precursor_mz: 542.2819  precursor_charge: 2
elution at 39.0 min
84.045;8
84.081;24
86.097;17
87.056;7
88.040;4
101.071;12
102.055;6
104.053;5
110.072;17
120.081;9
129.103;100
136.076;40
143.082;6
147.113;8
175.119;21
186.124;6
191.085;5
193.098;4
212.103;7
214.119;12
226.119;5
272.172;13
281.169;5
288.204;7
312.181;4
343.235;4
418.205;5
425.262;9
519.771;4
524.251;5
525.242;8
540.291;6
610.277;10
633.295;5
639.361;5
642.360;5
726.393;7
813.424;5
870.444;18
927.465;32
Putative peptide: [Carbamidomethyl]-VGGSSVDLHR
Estimated confidence: highly likely
Modifications: carbamidomethylation on the N-terminus
Elemental formula: C44H74N16O16
Monoisotopic mass: 1082.5469 Da
Error: +2.2 ppm
Matched intensity: 55%
Bonds covered: 9 of 9
Precursor neutral mass: 1082.549 Da
Stretches of unproven order: none
Peak labels:
84.045;8 = ?
84.081;24 = ?
86.097;17 = Imm-L/I
87.056;7 = ?
88.040;4 = Imm-D
101.071;12 = ?
102.055;6 = ?
104.053;5 = ?
110.072;17 = Imm-H
120.081;9 = ?
129.103;100 = a1
136.076;40 = ?
143.082;6 = ?
147.113;8 = ?
175.119;21 = y1
186.124;6 = a2
191.085;5 = ?
193.098;4 = ?
212.103;7 = ?
214.119;12 = b2
226.119;5 = ?
272.172;13 = ?
281.169;5 = ?
288.204;7 = ?
312.181;4 = y2
343.235;4 = ?
418.205;5 = ?
425.262;9 = y3
519.771;4 = ?
524.251;5 = ?
525.242;8 = ?
540.291;6 = y4
610.277;10 = ?
633.295;5 = ?
639.361;5 = y5
642.360;5 = ?
726.393;7 = y6
813.424;5 = y7
870.444;18 = y8
927.465;32 = y9

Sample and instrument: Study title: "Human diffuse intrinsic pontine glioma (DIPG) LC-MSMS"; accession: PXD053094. The analysed material came from Homo sapiens. The study examines how H3.3K27M oncohistones drive CREB5/ID1 expression to sustain stem-like states in diffuse intrinsic pontine glioma cells, and how CREB5 cooperates with BRG1. Flag-tag immunoprecipitation coupled with mass spectrometry was used to identify interaction partners of a Flag-tagged bait, compared with an empty-vector control. Conditions of this sample: material: anti-Flag immunoprecipitate from whole-cell lysate; extract: Flag affinity pull-down, SDS-PAGE gel bands. Digestion enzyme: trypsin. Instrument and fragmentation method: Q Exactive HF, HCD.